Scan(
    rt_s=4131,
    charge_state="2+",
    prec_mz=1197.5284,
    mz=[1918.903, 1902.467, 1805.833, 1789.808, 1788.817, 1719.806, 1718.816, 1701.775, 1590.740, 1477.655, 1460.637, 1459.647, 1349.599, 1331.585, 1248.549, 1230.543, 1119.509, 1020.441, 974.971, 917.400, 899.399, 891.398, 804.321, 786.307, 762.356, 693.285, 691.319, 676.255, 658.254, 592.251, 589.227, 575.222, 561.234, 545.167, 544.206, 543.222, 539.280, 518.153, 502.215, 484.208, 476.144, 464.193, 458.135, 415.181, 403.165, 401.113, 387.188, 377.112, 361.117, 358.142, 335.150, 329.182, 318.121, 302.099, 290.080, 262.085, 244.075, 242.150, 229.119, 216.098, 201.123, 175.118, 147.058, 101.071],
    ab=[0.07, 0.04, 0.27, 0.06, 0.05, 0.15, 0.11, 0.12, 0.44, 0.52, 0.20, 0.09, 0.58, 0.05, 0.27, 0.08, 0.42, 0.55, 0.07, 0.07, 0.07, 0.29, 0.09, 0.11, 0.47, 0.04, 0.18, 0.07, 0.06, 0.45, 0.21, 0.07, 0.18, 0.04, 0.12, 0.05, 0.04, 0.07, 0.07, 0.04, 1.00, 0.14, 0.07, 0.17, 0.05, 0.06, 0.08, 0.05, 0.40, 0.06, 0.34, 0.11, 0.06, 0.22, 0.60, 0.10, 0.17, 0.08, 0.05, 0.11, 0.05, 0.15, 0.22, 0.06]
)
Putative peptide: (carb)-MDADLSQLQTEVEEAVQEC(cam)R (confident, 99%)
Modified residues: carbamylation on the N-terminus and carbamidomethylation on C19
Formula: C95H156N28O40S2
Calculated mass: 2393.0475 Da
Explained intensity: 89%
Neutral mass: 2393.042 Da
Order taken from the database: M1-D2
Matched peaks: 175.118 is y1; 335.150 is y2; 464.193 is y3; 592.251 is y4; 691.319 is y5; 762.356 is y6; 891.398 is y7; 1020.441 is y8; 1119.509 is y9; 1248.549 is y10; 1349.599 is y11; 1477.655 is y12; 1590.740 is y13; 1805.833 is y15; 1918.903 is y16; 290.080 is b2; 361.117 is b3; 476.144 is b4; 589.227 is b5; 676.255 is b6; 804.321 is b7; 917.400 is b8; 318.121 is y2-NH3; 575.222 is y4-NH3; 1230.543 is y10-H2O; 1331.585 is y11-H2O; 1459.647 is y12-H2O; 1460.637 is y12-NH3; 1701.775 is y14-NH3; 1788.817 is y15-NH3; 458.135 is b4-H2O; 658.254 is b6-H2O; 786.307 is b7-H2O; 899.399 is b8-H2O; 147.058 is a1; 262.085 is a2; 561.234 is a5; 201.123 is internal-LS; 216.098 is internal-SQ; 229.119 is internal-DL; 242.150 is internal-QL; 302.099 is internal-DAD; 329.182 is internal-LSQ; 387.188 is internal-ADLS; 415.181 is internal-DADL; 101.071 is immonium Q; 1789.808 is y15-NH3 isotope

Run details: The sample derives from Homo sapiens. Sample conditions: clinical group: histologically normal; time: fetal; material: heart; extract: SDS-PAGE gel protein fractionation; method: gel fractionation, LTQ Orbitrap Velos; fraction: 03. Digestion: trypsin. Note that fragmentation was by HCD.